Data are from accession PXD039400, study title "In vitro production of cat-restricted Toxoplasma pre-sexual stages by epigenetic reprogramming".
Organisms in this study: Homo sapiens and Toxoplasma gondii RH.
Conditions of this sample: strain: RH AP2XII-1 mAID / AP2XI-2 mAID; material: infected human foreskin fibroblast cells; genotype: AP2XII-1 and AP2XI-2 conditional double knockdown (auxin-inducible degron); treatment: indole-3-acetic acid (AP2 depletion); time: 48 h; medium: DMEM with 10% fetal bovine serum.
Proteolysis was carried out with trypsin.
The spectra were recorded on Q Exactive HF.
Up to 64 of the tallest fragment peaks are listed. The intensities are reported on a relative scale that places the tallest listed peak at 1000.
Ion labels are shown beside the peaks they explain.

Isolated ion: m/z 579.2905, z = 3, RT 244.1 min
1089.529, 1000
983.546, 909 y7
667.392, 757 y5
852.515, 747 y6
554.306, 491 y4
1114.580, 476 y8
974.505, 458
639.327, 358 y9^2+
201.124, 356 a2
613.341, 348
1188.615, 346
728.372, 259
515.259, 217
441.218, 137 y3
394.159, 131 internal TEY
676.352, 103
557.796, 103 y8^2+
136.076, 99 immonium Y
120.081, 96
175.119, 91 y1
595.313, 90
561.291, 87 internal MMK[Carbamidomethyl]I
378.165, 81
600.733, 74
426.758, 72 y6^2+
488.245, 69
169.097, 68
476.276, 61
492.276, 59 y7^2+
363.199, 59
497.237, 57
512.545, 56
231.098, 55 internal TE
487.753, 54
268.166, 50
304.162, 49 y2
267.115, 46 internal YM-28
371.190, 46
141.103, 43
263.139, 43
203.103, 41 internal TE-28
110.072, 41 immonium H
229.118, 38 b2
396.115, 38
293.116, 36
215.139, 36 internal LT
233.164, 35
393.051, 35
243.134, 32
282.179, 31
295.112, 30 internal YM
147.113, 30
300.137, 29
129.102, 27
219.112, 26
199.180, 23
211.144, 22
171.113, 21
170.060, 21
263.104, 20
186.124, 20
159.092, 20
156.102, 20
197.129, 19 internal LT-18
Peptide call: DLTEYMMK[Carbamidomethyl]ILHER, very likely, 90%
Modifications: carbamidomethylation on K8 | Elemental formula: C75H122N20O23S2 | Share of listed intensity explained: 56% | Backbone bonds with an ion: 10 of 12 | From protein: Actin (ACT1, P53476) | Residues: 185-197 | Taxon: Toxoplasma gondii | Neutral mass: 1734.850 Da | Stretches of unproven order: D1-L2, T3-E4